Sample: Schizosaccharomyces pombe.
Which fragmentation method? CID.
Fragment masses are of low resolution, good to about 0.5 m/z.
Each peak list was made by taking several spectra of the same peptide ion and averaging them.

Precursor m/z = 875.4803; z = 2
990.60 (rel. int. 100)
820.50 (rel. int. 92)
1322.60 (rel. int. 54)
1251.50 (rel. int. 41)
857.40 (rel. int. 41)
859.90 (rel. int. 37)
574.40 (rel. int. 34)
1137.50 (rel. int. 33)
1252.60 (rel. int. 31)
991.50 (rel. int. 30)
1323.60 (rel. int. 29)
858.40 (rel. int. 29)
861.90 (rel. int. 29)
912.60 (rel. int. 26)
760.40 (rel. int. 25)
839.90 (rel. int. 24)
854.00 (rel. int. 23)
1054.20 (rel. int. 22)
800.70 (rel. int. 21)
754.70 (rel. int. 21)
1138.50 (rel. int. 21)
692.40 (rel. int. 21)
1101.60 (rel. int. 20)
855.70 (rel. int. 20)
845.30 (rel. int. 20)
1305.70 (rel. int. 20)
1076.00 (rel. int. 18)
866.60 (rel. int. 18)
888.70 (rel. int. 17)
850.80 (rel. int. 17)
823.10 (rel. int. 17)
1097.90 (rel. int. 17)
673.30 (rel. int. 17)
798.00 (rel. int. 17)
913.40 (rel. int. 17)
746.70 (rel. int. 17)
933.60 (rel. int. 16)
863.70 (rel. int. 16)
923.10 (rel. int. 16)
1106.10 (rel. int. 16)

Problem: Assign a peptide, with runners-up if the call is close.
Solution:
#1 AGLSVANFGIFVENALK 99%

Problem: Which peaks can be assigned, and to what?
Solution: 574.40 y5, 673.30 y6, 820.50 y7, 933.60 y8, 990.60 y9, 1137.50 y10, 1251.50 y11, 1322.60 y12, 839.90 y16 2+, 760.40 b8, 1305.70 b13, 912.60 b10-H2O, 866.60 precursor-H2O 2+, 913.40 b10-H2O M+1, 991.50 y9 M+1, 1138.50 y10 M+1, 1252.60 y11 M+1, 1323.60 y12 M+1